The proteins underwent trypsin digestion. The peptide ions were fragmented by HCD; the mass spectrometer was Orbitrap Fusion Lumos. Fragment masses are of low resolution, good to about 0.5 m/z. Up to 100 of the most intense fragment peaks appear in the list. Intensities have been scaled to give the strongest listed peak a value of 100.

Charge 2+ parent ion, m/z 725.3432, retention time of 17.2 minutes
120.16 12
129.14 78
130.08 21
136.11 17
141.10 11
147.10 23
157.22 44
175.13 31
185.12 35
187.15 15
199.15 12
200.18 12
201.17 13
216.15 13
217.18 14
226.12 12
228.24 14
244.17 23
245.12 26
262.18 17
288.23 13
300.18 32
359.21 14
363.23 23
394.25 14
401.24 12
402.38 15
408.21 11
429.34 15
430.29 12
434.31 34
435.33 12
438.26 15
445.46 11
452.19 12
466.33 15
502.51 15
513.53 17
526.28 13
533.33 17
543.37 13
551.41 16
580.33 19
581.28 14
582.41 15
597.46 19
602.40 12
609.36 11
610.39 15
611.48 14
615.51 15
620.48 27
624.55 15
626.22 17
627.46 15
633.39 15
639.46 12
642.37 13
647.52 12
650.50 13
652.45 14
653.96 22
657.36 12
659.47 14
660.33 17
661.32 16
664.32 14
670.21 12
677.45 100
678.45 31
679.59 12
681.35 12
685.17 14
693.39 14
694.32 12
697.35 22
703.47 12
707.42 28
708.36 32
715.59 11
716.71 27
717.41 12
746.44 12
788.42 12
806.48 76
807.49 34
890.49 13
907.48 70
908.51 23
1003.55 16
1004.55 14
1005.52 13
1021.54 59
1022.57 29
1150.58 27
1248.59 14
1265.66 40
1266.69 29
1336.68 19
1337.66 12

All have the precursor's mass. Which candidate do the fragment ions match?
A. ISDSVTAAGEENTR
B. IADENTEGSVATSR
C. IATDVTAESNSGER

Selected: B, IADENTEGSVATSR. Counting the matched b and y ions gives 4 for A, 18 for B and 7 for C.

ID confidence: secure, 99%
Annotated peaks: a2 = 157.22; y1 = 175.13; b2 = 185.12; y2-H2O = 244.17; y2-NH3 = 245.12; y2 = 262.18; b3 = 300.18; y3 = 363.23; a4 = 401.24; b4 = 429.34; y4 = 434.31; y4 M+1 = 435.33; b5-NH3 = 526.28; y5 = 533.33; b5 = 543.37; y6-H2O = 602.40; y6 = 620.48; y12²⁺ = 633.39; y7 = 677.45; y7 M+1 = 678.45; y8-H2O = 788.42; y8 = 806.48; y8 M+1 = 807.49; y9-NH3 = 890.49; y9 = 907.48; y9 M+1 = 908.51; y10-H2O = 1003.55; y10 = 1021.54; y10 M+1 = 1022.57; y11 = 1150.58; y12-NH3 = 1248.59; y12 = 1265.66; y12 M+1 = 1266.69; y13 = 1336.68; y13 M+1 = 1337.66